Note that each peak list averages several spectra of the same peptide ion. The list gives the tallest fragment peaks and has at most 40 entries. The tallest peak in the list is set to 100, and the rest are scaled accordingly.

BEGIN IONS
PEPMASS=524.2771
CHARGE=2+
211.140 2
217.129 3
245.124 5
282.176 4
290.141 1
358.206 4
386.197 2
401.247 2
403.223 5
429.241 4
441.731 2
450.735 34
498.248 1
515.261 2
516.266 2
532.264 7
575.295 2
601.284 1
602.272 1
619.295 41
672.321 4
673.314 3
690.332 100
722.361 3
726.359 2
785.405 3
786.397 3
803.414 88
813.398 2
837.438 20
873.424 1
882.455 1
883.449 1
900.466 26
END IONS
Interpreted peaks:
* 690.33 = y6
* 803.41 = y7
* 619.30 = y5
* 450.74 = y8^2
* 900.47 = y8
* 532.26 = y4
* 245.12 = b2
* 403.22 = y3
* 358.21 = b3
* 672.32 = y6-H2O
* 282.18 = PLA internal
* 429.24 = b4
* 217.13 = a2
* 786.40 = y7-NH3
* 673.31 = y6-NH3
* 785.41 = y7-H2O
* 211.14 = PL internal
* 441.73 = y8-H2O^2
* 516.27 = b5
* 401.25 = a4
* 386.20 = y3-NH3
* 515.26 = prec-H2O^2
* 602.27 = y5-NH3
* 498.25 = PLASE internal
* 883.45 = y8-NH3
* 873.42 = b8
* 601.28 = y5-H2O
* 290.14 = y2
* 882.46 = y8-H2O
Suggested sequence: FPLASELDR, almost certain
Modified residues: none | Monoisotopic mass: 1046.5397 Da

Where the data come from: Origin (species): Zea mays. Spectra were acquired by CID fragmentation.